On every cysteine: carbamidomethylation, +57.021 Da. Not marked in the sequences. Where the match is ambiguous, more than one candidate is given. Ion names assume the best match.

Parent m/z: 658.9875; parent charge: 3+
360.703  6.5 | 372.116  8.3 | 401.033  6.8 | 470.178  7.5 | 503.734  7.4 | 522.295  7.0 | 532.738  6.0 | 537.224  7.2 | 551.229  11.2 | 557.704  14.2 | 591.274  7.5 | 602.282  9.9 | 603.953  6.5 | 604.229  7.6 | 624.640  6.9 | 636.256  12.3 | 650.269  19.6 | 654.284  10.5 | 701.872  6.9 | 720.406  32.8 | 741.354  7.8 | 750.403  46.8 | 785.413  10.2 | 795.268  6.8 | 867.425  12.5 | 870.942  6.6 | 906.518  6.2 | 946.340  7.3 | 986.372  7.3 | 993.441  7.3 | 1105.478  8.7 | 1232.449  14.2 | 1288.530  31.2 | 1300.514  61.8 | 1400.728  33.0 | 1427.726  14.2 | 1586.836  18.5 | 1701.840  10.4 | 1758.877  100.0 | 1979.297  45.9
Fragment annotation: 720.41 y6, 360.70 y6++, 1400.73 y13, 750.40 y14++ +V, 1586.84 y15 +S, 1701.84 y16 +D, 1758.88 y17 +G, 785.41 y15-NH3++, 870.94 y17-H2O++
Potential peptides: {"SEGDSVGDSVHGKPSVVYR": "high, 90%"}
Modified residues: none | Calculated monoisotopic mass: 1973.9443 Da | Precursor error: -1.8 ppm | Bonds covered: 6 of 18 | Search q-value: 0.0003 | From protein: Protein RER1 (Rer1, Q9CQU3) | Location: 2-20 | Precursor neutral mass: 1973.941 Da

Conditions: Species of origin: Mus musculus. Experimental condition: material: sperm from caudal epididymis; time: 8 weeks old; multiplexed genotypes: Tmem232 knockout and wild type. The sample was digested using trypsin. For these measurements the instrument was timsTOF Pro. Note that fragments of known charge are reported as if singly charged.